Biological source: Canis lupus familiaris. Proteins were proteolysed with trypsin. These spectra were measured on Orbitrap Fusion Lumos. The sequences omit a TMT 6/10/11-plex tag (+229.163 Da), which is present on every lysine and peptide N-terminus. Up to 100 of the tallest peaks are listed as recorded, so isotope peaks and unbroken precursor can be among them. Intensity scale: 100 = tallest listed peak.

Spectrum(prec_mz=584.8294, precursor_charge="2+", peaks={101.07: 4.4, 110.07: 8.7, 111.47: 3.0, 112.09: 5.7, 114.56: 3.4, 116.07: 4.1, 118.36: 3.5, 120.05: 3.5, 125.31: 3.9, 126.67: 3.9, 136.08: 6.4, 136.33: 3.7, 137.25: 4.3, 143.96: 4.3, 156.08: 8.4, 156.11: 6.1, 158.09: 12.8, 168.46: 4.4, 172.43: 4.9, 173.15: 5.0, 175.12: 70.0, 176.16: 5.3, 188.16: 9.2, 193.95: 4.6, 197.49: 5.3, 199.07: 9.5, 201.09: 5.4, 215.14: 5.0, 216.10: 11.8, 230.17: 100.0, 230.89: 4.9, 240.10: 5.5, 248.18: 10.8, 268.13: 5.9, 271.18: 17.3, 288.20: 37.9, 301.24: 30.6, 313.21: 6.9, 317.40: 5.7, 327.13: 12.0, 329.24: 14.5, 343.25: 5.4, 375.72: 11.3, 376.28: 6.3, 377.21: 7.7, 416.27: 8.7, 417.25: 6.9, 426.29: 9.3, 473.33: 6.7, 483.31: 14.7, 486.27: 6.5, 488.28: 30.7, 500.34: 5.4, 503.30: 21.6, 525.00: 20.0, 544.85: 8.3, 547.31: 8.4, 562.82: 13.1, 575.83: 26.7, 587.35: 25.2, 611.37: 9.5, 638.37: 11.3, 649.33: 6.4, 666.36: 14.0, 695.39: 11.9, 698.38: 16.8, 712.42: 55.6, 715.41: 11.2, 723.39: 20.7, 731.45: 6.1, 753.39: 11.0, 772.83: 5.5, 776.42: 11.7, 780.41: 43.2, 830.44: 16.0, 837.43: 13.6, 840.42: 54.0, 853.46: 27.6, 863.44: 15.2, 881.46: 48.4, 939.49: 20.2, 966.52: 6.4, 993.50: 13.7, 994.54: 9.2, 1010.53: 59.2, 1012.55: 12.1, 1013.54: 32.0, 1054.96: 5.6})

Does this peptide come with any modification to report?
Nope.

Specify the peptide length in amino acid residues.
Its length is 9 residues.

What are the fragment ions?
230.17 (whole tag) | 175.12 (y1) | 840.42 (y8) | 881.46 (b7) | 780.41 (b6) | 288.20 (y2) | 301.24 (a1) | 853.46 (a7) | 575.83 (parent-H2O^2+) | 503.30 (b3) | 723.39 (b5) | 271.18 (y2-NH3) | 863.44 (b7-H2O) | 329.24 (b1) | 666.36 (b4) | 158.09 (y1-NH3) | 695.39 (a5) | 216.10 (int(GGT)) | 753.39 (y7) | 994.54 (b8) | 416.27 (b2) | 486.27 (y5-NH3) | 649.33 (y6-NH3) | 136.08 (imm Y) | 112.09 (imm R-NH3)

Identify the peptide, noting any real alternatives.
VSSYGGTLR
Est. probability: 0.99
Alternatives: none

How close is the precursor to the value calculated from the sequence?
The deviation from the calculated m/z of 584.8298 is -0.7 ppm.

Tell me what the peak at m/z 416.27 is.
The ion b2 accounts for m/z 416.27: the first 2 residues (VS), charge 1+.

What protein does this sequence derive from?
Laminin subunit alpha-5 (LAMA5, A0A8C0Z4K3), residues 1578 to 1586; it is shared, with other genes numbering 3.